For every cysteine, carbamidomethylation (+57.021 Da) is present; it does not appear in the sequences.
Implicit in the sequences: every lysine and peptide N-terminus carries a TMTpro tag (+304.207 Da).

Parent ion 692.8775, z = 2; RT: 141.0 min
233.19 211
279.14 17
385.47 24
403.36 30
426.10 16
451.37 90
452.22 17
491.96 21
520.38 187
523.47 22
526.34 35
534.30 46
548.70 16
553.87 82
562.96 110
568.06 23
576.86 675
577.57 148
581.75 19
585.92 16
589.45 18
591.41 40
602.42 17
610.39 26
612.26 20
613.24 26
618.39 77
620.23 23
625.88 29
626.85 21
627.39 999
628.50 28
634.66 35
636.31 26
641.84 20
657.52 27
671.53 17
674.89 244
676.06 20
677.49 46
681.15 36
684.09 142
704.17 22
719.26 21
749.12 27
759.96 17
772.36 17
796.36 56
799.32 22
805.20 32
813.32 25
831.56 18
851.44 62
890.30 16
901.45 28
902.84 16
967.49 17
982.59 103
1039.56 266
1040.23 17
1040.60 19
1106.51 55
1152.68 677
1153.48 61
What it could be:
1) LGNDFMGITL - 99%
Chemical formula: C56[13C]7H102N12[15N]2O18S
Calculated monoisotopic mass: 1383.7393 Da
Explained intensity: 31%
Protein: Glyoxalase domain-containing protein 4 (Glod4, Q9CPV4)
Protein positions: 82-91
Organism: Mus musculus
Order taken from the database: L1-N3, D4-F5, T9-L10
Peaks accounted for: [(233.19, "y2"), (403.36, "y4"), (534.30, "y5"), (796.36, "y7"), (851.44, "b5"), (982.59, "b6"), (1039.56, "b7"), (1152.68, "b8"), (684.09, "parent-H2O++"), (1153.48, "b8 isotope")]

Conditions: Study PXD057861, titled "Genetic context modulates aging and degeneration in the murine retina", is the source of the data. Sample from Mus musculus. The sample: material: retina; mixed conditions: nine mouse strains at 4, 12 and 18 months, both sexes, plus pooled carrier channel. Digestion enzyme: trypsin. Instrument used: Orbitrap Eclipse. Fragmentation used: CID. Fragment tolerance: 0.5 m/z.